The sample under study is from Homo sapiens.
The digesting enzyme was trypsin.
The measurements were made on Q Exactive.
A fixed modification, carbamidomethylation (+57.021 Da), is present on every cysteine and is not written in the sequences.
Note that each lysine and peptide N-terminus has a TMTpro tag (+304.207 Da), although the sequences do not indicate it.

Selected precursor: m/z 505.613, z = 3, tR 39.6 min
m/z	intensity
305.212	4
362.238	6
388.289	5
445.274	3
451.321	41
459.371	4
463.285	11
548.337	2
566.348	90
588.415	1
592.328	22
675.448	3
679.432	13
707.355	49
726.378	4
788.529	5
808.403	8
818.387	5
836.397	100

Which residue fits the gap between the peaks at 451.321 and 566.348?
gap=115.027; residue=aspartate (D); residue mass=115.027

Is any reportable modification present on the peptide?
None.

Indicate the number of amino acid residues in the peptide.
The peptide is 8 residues long.

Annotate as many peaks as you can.
451.321 [y1 +K]; 566.348 [y2 +D]; 679.432 [y3 +L]; 362.238 [b1 +G]; 463.285 [b2 +T]; 592.328 [b3 +E]; 707.355 [b4 +D]; 836.397 [b5 +E]; 548.337 [y2-H2O]; 445.274 [b2-H2O]; 818.387 [b5-H2O]; 808.403 [a5]

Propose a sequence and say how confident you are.
GTEDELDK, probability 99%

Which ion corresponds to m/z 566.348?
The peak at m/z 566.348 is the ion y2, which here means the last 2 residues (DK), charge 1+.

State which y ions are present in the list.
y1, y2 and y3.

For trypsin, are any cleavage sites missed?
None.